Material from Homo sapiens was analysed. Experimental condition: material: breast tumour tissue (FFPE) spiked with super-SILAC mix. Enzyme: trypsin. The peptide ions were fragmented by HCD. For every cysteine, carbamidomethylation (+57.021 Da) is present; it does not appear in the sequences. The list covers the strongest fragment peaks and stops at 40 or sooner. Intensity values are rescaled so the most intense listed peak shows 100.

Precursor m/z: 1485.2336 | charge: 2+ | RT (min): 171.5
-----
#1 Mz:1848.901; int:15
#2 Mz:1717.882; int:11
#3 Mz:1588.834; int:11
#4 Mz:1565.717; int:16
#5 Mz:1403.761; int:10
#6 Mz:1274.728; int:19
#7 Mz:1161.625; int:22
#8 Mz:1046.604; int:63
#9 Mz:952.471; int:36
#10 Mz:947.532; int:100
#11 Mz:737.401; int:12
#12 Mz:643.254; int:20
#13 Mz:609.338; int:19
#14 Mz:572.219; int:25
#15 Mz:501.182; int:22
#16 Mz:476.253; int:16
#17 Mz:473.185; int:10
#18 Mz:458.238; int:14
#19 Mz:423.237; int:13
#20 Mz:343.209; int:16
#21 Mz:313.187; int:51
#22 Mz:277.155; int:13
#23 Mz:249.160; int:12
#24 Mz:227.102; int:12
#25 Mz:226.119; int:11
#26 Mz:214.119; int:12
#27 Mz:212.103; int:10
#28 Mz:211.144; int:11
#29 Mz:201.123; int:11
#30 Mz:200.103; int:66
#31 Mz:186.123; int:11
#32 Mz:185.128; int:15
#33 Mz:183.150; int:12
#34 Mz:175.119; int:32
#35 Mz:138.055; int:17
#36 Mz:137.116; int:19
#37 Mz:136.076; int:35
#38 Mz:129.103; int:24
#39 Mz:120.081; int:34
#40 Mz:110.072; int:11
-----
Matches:
- AQLYIDCEKMENAELDVPIQSVFTR - 99%
Modified residues: only the fixed ones; Chemical formula: C129H205N33O43S2; Theoretical neutral mass: 2968.4310 Da; Precursor error: +7.3 ppm; Cleavages seen: 15 of 24; Organism: Homo sapiens; Observed mass: 2968.453 Da; Order taken from the database: A1-Q2, I5-K9, N12-A13, P18-I19, S21-V22, F23-T24
Fragment ions: 175.119: y1 +R, 423.237: y3 +FT, 609.338: y5 +SV, 737.401: y6 +Q, 947.532: y8 +PI, 1046.604: y9 +V, 1161.625: y10 +D, 1274.728: y11 +L, 1403.761: y12 +E, 1588.834: y14 +NA, 1717.882: y15 +E, 1848.901: y16 +M, 200.103: b2 +AQ, 313.187: b3 +L, 476.253: b4 +Y, 458.238: b4-H2O, 183.150: internal PI-CO, 211.144: internal PI, 249.160: internal LY-CO, 277.155: internal LY, 120.081: immonium F, 136.076: immonium Y